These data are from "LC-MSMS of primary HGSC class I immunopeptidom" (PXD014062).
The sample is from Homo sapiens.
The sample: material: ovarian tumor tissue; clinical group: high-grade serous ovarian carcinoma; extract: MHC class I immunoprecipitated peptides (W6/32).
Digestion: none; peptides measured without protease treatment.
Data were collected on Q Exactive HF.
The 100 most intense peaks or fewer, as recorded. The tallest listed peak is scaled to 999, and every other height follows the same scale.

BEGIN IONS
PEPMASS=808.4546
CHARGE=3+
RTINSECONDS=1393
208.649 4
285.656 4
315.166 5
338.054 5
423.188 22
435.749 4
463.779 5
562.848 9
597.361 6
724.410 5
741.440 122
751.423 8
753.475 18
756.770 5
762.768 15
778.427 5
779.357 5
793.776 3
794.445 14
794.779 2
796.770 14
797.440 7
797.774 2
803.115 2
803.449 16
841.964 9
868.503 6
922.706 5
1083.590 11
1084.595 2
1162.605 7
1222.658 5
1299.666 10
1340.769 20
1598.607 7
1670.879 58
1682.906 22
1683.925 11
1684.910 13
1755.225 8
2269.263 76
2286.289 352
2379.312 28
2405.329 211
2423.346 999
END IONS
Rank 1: TRRIVDGKVVSETNDTKVLRH - 60%
Neutral mass: 2422.342 Da
Ions assigned: 463.779 (b8++) | 562.848 (b10++) | 597.361 (b11-H2O++) | 724.410 (b6-NH3) | 741.440 (b6) | 753.475 (y6) | 778.427 (b14++) | 841.964 (y15++) | 868.503 (y7) | 1083.590 (y9) | 1084.595 (y9 isotope) | 1299.666 (y11) | 1340.769 (b12) | 1670.879 (b15) | 1682.906 (y15) | 2423.346 (p)